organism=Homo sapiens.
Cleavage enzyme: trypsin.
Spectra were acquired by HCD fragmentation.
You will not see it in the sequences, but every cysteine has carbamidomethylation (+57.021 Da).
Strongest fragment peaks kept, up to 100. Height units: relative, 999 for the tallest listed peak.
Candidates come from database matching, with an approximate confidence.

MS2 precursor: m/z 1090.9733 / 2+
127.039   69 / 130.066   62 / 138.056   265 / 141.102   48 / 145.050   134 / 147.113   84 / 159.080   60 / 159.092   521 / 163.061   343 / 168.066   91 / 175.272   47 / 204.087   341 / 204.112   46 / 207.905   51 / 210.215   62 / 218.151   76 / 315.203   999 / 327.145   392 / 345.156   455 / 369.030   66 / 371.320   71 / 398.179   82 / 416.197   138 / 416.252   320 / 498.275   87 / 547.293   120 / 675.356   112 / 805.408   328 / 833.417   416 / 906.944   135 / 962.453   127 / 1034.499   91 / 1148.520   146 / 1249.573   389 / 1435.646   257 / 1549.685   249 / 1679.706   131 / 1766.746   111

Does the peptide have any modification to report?
None to report.

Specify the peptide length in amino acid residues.
The peptide has 21 residues.

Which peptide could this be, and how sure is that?
1. ASWASENGETDAEGTQMTPAK: 0.99

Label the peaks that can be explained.
147.11 [y1], 159.09 [immonium W], 218.15 [y2], 315.20 [y3], 327.15 [b3-H2O], 345.16 [b3], 398.18 [b4-H2O], 416.20 [b4], 416.25 [y4], 547.29 [y5], 675.36 [y6], 833.42 [y8], 962.45 [y9], 1148.52 [y11], 1249.57 [y12], 1435.65 [y14], 1549.69 [y15]